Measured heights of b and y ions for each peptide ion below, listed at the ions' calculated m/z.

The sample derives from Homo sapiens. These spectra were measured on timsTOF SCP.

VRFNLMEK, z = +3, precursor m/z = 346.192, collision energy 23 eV
    pico 259.1477 intens. 57 b4^2+
    pico 276.1554 intens. 79 y2
    pico 407.1959 intens. 100 y3
    pico 517.2881 intens. 51 b4
    pico 520.2800 intens. 41 y4

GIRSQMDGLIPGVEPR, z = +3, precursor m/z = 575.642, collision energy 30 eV
    pico 327.6821 intens. 56 y6^2+
    pico 536.2844 intens. 83 b10^2+
    pico 654.3569 intens. 100 y6
    pico 788.3719 intens. 80 b7
    pico 845.3934 intens. 19 b8
    pico 958.4775 intens. 73 b9

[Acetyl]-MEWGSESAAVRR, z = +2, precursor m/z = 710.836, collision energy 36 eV
    pico 303.1009 intens. 75 b2
    pico 489.1802 intens. 73 b3
    pico 501.3256 intens. 70 y4
    pico 546.2017 intens. 50 b4
    pico 572.3627 intens. 52 y5
    pico 659.3947 intens. 30 y6
    pico 788.4373 intens. 80 y7
    pico 875.4694 intens. 53 y8
    pico 932.4908 intens. 100 y9
    pico 1247.6127 intens. 14 y11

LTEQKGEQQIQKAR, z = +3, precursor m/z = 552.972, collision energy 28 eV
    pico 308.2005 intens. 61 y5^2+
    pico 344.1816 intens. 20 b3
    pico 372.2298 intens. 50 y6^2+
    pico 374.2510 intens. 68 y3
    pico 393.7032 intens. 44 b7^2+
    pico 436.2591 intens. 43 y7^2+
    pico 457.7325 intens. 56 b8^2+
    pico 502.3096 intens. 41 y4
    pico 521.7618 intens. 33 b9^2+
    pico 529.2911 intens. 58 y9^2+
    pico 593.3386 intens. 50 y10^2+
    pico 615.3937 intens. 52 y5
    pico 657.3566 intens. 79 b6
    pico 657.3679 intens. 39 y11^2+
    pico 721.8892 intens. 67 y12^2+
    pico 743.4523 intens. 36 y6
    pico 772.4130 intens. 100 y13^2+
    pico 786.3992 intens. 18 b7
    pico 1000.5534 intens. 34 y8
    pico 1042.5164 intens. 16 b9
    pico 1057.5748 intens. 7 y9

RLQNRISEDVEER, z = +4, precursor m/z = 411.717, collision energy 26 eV
    pico 304.1616 intens. 37 y2
    pico 334.7012 intens. 41 b5^2+
    pico 398.2510 intens. 35 b3
    pico 433.2041 intens. 100 y3
    pico 434.7592 intens. 41 b7^2+
    pico 499.2805 intens. 67 b8^2+
    pico 512.2939 intens. 53 b4
    pico 532.2725 intens. 26 y4
    pico 556.7940 intens. 49 b9^2+
    pico 647.2995 intens. 26 y5

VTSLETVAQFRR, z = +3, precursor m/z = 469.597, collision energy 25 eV
    pico 388.7299 intens. 34 y6^2+
    pico 439.2538 intens. 25 y7^2+
    pico 478.2885 intens. 29 y3
    pico 503.7751 intens. 41 y8^2+
    pico 530.2820 intens. 17 b5
    pico 560.3171 intens. 40 y9^2+
    pico 603.8331 intens. 100 y10^2+
    pico 606.3470 intens. 19 y4
    pico 654.3569 intens. 31 y11^2+
    pico 677.3842 intens. 18 y5
    pico 776.4526 intens. 13 y6